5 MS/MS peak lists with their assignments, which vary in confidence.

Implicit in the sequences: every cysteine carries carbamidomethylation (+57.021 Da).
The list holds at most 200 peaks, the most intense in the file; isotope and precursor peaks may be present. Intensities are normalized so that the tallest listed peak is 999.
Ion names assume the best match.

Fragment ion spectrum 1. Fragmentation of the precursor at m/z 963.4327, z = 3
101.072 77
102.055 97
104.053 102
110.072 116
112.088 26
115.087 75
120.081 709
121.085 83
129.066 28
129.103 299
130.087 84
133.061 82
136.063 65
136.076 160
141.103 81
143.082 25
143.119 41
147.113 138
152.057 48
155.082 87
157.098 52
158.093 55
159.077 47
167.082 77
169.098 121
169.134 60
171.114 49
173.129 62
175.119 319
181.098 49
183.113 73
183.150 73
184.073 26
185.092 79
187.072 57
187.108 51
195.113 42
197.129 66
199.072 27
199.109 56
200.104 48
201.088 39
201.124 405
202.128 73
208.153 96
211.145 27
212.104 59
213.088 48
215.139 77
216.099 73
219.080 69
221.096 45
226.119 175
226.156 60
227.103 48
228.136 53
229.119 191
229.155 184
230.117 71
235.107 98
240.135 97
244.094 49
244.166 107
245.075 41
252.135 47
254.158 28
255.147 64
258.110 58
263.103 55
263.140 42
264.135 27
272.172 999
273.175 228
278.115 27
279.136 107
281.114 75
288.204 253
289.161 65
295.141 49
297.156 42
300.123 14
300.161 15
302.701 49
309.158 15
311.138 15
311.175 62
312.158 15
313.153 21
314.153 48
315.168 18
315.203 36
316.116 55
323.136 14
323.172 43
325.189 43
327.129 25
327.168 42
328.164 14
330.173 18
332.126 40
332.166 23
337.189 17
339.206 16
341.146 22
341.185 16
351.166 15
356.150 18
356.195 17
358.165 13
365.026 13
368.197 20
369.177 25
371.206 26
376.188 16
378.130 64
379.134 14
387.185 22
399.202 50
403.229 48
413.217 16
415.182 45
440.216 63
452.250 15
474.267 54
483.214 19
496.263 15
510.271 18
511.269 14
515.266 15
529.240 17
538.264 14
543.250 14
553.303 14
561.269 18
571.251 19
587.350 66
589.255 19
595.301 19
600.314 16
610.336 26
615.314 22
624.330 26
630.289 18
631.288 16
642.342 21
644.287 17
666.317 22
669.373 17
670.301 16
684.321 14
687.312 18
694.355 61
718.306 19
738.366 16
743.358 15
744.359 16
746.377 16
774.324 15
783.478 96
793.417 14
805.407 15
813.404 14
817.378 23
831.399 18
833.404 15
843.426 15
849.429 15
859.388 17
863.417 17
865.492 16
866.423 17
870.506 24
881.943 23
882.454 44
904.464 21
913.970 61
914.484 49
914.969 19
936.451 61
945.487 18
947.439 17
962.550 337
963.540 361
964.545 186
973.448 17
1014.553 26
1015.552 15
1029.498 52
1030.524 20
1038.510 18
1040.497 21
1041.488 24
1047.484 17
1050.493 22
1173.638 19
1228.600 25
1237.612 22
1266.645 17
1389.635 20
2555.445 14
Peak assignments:
175.119: y1
288.204: y2
403.229: y3
474.267: y4
587.350: y5
783.478: y7
870.506: y8
1014.553: y10
219.080: b2
332.166: b3
158.093: y1-17
314.153: b3-18
571.251: b6-18
102.055: immonium E
104.053: immonium M
112.088: immonium R-17
1015.552: y10 M+1
Peptide: MSIEGAINSENMS[Phospho]PSSGTGSSPVIADLR at M+1
Posterior probability: 35%
Not ruled out: MSIEGAINSENMSPSSGTGSS[Phospho]PVIADLR at M+1, 10%; MSIEGAINSENMSPSSGT[Phospho]GSSPVIADLR at M+1, 5%; MSIEGAINSENMSPSS[Phospho]GTGSSPVIADLR at M+1, 5%
The doubt is over which residue is modified.
Observed mass: 2887.276 Da (M+1 peak)

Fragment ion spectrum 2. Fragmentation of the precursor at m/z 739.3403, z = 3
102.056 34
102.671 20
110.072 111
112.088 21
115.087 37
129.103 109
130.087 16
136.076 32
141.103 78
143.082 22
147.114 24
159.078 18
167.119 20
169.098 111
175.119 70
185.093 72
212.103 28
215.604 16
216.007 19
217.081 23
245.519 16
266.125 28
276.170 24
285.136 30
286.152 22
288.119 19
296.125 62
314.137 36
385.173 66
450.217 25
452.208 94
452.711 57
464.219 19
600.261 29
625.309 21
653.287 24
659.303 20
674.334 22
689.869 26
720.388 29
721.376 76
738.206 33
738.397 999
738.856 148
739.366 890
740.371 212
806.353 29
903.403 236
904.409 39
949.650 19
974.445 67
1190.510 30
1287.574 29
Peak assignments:
147.114: y1
806.353: y7
903.403: y8
452.208: y8^2+
974.445: y9
1190.510: y11
1287.574: y12
143.082: b2
129.103: y1-18
130.087: y1-17
212.103: b3-18
600.261: b7-18
115.087: a2
288.119: internal ASE
296.125: internal PSE-18
314.137: internal PSE
385.173: internal APSE
102.056: immonium E
452.711: y8^2+ M+1
904.409: y8 M+1
Peptide: AASASETAAPAPSEAPAEQESDK at M+1
Posterior probability: 90%
Not ruled out: none found
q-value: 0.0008
Taxon: Neurospora crassa
Observed mass: 2214.999 Da (M+1 peak)

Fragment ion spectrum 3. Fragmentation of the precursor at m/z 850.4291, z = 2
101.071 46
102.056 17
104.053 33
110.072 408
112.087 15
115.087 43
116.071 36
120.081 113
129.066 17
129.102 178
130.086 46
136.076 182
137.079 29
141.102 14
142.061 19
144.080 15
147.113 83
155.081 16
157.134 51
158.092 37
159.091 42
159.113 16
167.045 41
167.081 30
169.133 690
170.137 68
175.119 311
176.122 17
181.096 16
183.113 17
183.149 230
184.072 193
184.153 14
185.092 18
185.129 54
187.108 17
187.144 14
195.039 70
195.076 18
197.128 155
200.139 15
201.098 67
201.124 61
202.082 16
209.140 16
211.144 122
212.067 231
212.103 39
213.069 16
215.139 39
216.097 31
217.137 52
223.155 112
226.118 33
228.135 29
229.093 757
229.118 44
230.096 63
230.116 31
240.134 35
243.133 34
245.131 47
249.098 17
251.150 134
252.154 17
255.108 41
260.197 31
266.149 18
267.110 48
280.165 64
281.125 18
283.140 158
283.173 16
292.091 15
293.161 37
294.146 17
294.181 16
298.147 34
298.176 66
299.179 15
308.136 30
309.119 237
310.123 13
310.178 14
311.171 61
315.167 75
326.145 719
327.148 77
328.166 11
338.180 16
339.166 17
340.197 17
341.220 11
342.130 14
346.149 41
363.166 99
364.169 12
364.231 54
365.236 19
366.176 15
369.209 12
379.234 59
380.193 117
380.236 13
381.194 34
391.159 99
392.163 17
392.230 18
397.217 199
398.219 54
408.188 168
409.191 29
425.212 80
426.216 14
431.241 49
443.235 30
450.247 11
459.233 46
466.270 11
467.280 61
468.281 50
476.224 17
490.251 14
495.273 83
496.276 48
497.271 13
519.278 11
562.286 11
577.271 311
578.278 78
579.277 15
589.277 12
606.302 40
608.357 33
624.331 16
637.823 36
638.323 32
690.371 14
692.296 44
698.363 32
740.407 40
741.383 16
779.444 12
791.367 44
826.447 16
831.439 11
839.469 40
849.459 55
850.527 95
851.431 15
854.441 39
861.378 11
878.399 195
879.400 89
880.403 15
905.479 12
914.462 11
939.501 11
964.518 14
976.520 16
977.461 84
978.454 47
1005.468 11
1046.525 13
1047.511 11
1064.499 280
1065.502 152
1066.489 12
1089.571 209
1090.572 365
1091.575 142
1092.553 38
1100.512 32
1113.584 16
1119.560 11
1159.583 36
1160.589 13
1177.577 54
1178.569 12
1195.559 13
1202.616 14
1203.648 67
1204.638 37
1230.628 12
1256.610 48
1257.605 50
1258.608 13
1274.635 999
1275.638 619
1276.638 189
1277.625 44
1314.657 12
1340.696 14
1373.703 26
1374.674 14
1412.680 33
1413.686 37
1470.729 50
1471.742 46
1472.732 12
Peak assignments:
175.119: y1
476.224: y3
577.271: y4
692.296: y5
791.367: y6
878.399: y7
977.461: y8
1064.499: y9
1177.577: y10
1274.635: y11
637.823: y11^2+
1373.703: y12
229.093: b2
326.145: b3
425.212: b4
158.092: y1-17
861.378: y7-17
1257.605: y11-17
212.067: b2-17
308.136: b3-18
309.119: b3-17
408.188: b4-17
201.098: a2
298.147: a3
397.217: a4
159.113: internal SV-28
169.133: internal PV-28
183.113: internal IS-18
183.149: internal PI-28
187.108: internal SV
197.128: internal PV
201.124: internal IS
211.144: internal PI
212.103: internal NP
280.165: internal PIS-18
294.181: internal PVP
298.176: internal PIS
311.171: internal NPV
112.087: immonium R-17
159.091: immonium W
170.137: internal PV-28 M+1
176.122: y1 M+1
184.153: internal PI-28 M+1
213.069: b2-17 M+1
230.096: b2 M+1
299.179: internal PIS M+1
310.123: b3-17 M+1
327.148: b3 M+1
398.219: a4 M+1
409.191: b4-17 M+1
426.216: b4 M+1
578.278: y4 M+1
579.277: y4 M+2
638.323: y11^2+ M+1
879.400: y7 M+1
880.403: y7 M+2
1065.502: y9 M+1
1258.608: y11-17 M+1
1275.638: y11 M+1
1276.638: y11 M+2
Peptide: NNPVPISVSVDTWDR at M+1
Posterior probability: 99%
Not ruled out: none found
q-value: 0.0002
Taxon: Neurospora crassa
Observed mass: 1698.844 Da (M+1 peak)

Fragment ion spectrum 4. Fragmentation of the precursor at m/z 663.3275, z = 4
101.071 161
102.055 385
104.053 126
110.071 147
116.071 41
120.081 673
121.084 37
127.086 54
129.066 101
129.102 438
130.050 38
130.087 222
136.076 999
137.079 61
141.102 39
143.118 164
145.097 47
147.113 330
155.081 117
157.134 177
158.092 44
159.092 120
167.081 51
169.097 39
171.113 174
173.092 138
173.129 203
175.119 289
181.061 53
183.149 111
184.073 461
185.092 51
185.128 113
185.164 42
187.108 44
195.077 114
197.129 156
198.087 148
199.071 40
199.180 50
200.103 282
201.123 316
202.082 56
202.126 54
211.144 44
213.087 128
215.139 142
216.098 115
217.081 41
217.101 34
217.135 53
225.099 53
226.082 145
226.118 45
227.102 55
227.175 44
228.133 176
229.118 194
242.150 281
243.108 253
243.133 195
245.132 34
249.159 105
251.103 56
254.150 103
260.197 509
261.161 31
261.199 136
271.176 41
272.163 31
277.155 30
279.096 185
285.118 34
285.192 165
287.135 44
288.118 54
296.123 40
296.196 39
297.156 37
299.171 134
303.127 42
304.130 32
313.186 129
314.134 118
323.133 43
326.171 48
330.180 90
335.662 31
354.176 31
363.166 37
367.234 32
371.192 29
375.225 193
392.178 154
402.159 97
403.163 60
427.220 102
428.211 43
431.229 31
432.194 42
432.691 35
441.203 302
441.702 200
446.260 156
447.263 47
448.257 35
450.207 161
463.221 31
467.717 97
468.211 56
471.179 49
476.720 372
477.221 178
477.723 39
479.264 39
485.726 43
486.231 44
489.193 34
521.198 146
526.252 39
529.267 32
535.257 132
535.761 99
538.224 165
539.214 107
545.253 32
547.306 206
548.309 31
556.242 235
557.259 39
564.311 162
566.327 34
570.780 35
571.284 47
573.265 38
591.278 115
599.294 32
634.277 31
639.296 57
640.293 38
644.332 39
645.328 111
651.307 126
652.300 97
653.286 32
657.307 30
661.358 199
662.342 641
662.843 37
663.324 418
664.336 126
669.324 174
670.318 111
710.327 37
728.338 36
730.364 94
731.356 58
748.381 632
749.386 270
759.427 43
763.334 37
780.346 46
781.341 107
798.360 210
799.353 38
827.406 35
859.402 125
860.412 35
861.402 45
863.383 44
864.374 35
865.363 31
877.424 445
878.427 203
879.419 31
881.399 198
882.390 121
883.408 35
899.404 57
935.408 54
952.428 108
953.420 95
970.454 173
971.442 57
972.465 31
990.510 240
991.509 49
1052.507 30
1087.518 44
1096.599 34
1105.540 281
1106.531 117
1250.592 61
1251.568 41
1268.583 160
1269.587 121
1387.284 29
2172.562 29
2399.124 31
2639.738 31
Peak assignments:
147.113: y1
260.197: y2
375.225: y3
446.260: y4
547.306: y5
661.358: y6
748.381: y7
877.424: y8
990.510: y9
1105.540: y10
1268.583: y11
243.108: b2
556.242: b5
669.324: b6
798.360: b7
899.404: b8
970.454: b9
129.102: y1-18
130.087: y1-17
644.332: y6-17
730.364: y7-18
731.356: y7-17
859.402: y8-18
1087.518: y10-18
225.099: b2-18
226.082: b2-17
323.133: b3-17
538.224: b5-18
539.214: b5-17
651.307: b6-18
652.300: b6-17
780.346: b7-18
781.341: b7-17
881.399: b8-18
882.390: b8-17
952.428: b9-18
1052.507: b10-17
1250.592: b13-18
1251.568: b13-17
101.071: a1
129.066: internal AG
143.118: internal AV-28
145.097: internal TA-28
155.081: internal TA-18
157.134: internal AL-28
167.081: internal PS-18
171.113: internal AV
173.092: internal TA
184.073: internal SN-18
185.092: internal PS
185.128: internal AL
198.087: internal NT-18
199.071: internal SE-18
200.103: internal AGA
201.123: internal DL-28
202.082: internal SN
215.139: internal EL-28
216.098: internal NT
217.081: internal SE
228.133: internal VAG
229.118: internal DL
242.150: internal AVA
243.133: internal EL
249.159: internal LY-28
251.103: internal YD-28
254.150: internal TAV-18
272.163: internal TAV
277.155: internal LY
279.096: internal YD
287.135: internal NTA
288.118: internal TAD
296.123: internal PSE-18
299.171: internal AVAG
313.186: internal AGAL
314.134: internal PSE
402.159: internal NTAD
427.220: internal PSEL
463.221: internal ALYD
657.307: internal PSELET
102.055: immonium E
136.076: immonium Y
137.079: immonium Y M+1
202.126: internal DL-28 M+1
217.101: internal NT M+1
261.199: y2 M+1
447.263: y4 M+1
548.309: y5 M+1
749.386: y7 M+1
860.412: y8-18 M+1
878.427: y8 M+1
991.509: y9 M+1
1269.587: y11 M+1
Peptide: QNPSELETAVAGALYDLESNTADLK at M+1
Posterior probability: 99%
Not ruled out: none found
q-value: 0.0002
Taxon: Neurospora crassa
Observed mass: 2649.281 Da (M+1 peak)

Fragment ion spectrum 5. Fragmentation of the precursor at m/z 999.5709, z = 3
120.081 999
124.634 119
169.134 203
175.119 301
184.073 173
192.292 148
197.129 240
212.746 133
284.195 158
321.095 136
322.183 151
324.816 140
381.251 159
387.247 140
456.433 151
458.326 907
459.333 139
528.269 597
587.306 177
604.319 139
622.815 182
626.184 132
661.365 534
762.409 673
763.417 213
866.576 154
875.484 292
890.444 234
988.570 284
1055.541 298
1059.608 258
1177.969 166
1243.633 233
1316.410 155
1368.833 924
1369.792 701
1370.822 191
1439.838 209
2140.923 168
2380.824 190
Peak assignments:
175.119: y1
661.365: y5
762.409: y6
875.484: y7
988.570: y8
1059.608: y9
1368.833: y12
1439.838: y13
322.183: b3
1243.633: b12
1055.541: b10-18
528.269: b10-18^2+
284.195: internal VAI
120.081: immonium F
763.417: y6 M+1
Peptide: AIHALSMTTFVAIVTAPVLALLTPFLER at M+1
Posterior probability: 90%
Not ruled out: none found
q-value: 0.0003
Taxon: Neurospora crassa
Observed mass: 2995.691 Da (M+1 peak)

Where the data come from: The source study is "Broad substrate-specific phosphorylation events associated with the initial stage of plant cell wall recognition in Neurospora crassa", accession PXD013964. Sample source (organism): Neurospora crassa. Proteins were proteolysed with trypsin. MS instrument: Q Exactive.